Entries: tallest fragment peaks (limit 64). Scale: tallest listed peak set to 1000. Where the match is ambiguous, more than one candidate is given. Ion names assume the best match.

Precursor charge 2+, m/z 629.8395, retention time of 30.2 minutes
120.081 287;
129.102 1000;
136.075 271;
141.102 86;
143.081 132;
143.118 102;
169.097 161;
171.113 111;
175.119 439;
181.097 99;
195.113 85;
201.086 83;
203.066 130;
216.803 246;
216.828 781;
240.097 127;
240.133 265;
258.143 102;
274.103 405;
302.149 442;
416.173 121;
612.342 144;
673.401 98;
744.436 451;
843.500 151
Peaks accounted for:
mz,ion
744.436,y7
175.119,y1
274.103,b3
240.133,internal VAS-H2O
843.500,y8
203.066,b2
416.173,b5
258.143,internal VAS
673.401,y6
Peptide call: SDAAAVASAVQLR
Probability: 0.99
Formula: C52H91N17O19
Theoretical neutral mass: 1257.6677 Da
Precursor mass error: -2.6 ppm
Share of listed intensity explained: 34%
Cleavages seen: 6 of 12
Precursor neutral mass: 1257.664 Da
Termini: one end was not made by the enzyme
Order not fixed by the main ion series: S1-D2, S8-L12

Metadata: Enzyme: trypsin. Mass spectrometer Q Exactive, fragmentation HCD.